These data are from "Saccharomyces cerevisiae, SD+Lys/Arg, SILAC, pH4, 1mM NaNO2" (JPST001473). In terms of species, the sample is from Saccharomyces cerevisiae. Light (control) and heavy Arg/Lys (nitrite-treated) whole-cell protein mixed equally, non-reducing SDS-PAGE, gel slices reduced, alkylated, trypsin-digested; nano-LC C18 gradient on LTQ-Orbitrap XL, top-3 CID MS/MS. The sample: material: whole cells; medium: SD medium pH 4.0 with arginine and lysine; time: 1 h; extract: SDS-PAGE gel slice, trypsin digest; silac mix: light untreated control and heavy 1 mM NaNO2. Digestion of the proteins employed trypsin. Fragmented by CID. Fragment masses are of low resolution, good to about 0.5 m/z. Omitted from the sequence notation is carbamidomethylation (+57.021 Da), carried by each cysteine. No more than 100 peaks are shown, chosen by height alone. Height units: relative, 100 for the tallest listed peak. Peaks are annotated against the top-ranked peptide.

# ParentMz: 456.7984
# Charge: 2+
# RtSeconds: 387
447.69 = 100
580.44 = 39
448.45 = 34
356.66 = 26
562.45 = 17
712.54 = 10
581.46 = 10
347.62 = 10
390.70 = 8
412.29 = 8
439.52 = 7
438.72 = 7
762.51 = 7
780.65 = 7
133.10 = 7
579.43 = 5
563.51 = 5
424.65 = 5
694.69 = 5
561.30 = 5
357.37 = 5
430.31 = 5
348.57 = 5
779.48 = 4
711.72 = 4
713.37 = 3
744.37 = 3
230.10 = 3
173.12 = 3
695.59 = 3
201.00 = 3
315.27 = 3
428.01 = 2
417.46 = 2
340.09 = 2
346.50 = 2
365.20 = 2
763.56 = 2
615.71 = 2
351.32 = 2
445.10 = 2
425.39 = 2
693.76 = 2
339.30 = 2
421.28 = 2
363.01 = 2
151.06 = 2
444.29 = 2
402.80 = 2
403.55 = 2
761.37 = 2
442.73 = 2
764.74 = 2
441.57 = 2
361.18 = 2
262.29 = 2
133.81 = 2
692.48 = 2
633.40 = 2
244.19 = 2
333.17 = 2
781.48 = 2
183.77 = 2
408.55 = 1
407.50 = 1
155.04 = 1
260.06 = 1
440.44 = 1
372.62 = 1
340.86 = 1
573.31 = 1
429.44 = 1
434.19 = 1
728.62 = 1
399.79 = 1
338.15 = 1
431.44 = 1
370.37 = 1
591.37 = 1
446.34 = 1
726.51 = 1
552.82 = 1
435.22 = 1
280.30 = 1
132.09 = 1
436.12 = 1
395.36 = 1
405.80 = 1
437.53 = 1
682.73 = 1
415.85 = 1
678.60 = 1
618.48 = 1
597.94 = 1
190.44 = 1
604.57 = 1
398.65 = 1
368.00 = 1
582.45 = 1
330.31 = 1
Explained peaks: 447.69 = prec-H2O²⁺, 580.44 = y5, 356.66 = y6²⁺, 562.45 = b5, 712.54 = y6, 581.46 = y5 isotope, 412.29 = b4-H2O, 762.51 = b7, 563.51 = b5 isotope, 430.31 = b4, 713.37 = y6 isotope, 173.12 = a2, 315.27 = b3-H2O, 763.56 = b7 isotope, 351.32 = y3, 421.28 = y7²⁺, 431.44 = b4 isotope
Matches:
1. AEK(+4)PK(+4)AEK(+4) (confident)
Chemical formula: C39H57[2H]12N11O13; Calculated mass: 911.5830 Da; Explained intensity: 52%; Protein: Elongation factor 1-gamma 2 (TEF4, P36008); Location: 222-229; Species: Saccharomyces cerevisiae; Residues whose order the peaks leave open: A6-E7